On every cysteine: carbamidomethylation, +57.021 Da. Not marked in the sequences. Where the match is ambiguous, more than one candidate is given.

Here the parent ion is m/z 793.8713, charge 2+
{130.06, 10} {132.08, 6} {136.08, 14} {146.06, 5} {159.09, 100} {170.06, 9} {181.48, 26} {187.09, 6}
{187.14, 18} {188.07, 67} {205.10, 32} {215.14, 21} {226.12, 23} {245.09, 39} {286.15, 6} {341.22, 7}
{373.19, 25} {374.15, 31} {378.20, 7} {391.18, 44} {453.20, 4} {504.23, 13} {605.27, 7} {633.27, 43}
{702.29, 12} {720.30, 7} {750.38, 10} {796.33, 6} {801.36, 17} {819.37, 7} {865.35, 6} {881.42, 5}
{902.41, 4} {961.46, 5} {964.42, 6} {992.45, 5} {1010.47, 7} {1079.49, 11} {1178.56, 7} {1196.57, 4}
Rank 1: TLYPQFMESVWW [0.99]
Modifications: none
Precursor error: +0.3 ppm
Bond coverage: 7 of 11
From protein: Isoleucine--tRNA ligase, cytoplasmic (IARS1, P41252)
Location: 150-161
Protein's organism: Homo sapiens
Termini: one end was not made by the enzyme
Order not shown by the fragments: T1-L2, P4-F6, S9-V10
Peak annotations: imm Y at 136.08; imm W at 159.09; y1-H2O at 187.09; a2 at 187.14; y1 at 205.10; b2 at 215.14; internal PQ at 226.12; internal VW at 286.15; internal PQF at 373.19; b3 at 378.20; y2 at 391.18; internal PQFM at 504.23; internal PQFME at 633.27; internal PQFMES at 720.30; b6 at 750.38; b7 at 881.42; b8-H2O at 992.45; b8 at 1010.47; b9-H2O at 1079.49; b10-H2O at 1178.56; b10 at 1196.57

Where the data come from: Sampled organism(s): Homo sapiens. Sample conditions: strain: HEK293T; material: cells; genotype: overexpression of FLAG-tagged LARS; extract: anti-FLAG affinity purification, in-gel digest of LARS band. Digestion enzyme: trypsin. Tandem mass spectra were obtained on Orbitrap Eclipse.